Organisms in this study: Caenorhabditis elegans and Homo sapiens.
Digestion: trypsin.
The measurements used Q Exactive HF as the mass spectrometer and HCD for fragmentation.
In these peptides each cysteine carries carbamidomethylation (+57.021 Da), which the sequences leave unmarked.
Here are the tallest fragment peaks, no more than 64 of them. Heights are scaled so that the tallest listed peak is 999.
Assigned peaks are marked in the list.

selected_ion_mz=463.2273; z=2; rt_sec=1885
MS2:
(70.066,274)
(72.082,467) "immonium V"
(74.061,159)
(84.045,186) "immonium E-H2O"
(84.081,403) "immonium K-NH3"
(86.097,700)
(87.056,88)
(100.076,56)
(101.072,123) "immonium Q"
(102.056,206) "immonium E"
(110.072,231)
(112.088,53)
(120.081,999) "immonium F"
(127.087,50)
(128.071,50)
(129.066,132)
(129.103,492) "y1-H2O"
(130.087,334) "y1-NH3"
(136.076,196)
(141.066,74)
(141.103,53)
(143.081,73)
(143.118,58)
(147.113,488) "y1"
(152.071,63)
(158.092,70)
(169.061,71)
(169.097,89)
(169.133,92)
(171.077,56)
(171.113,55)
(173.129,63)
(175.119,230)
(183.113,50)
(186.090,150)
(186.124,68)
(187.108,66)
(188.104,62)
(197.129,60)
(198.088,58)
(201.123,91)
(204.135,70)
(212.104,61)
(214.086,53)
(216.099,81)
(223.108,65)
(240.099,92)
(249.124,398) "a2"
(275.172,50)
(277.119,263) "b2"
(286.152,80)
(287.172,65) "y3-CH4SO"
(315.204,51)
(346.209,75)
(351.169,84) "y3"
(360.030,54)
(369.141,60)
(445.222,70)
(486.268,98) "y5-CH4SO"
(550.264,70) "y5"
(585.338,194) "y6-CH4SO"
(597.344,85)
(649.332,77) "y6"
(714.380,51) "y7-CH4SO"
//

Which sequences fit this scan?
FEVAQGM[Oxidation]K
Confidence in the match: 95%
Close rivals: none

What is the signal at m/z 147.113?
Peak m/z 147.113 -> y1: the last residue (K), charge 1+.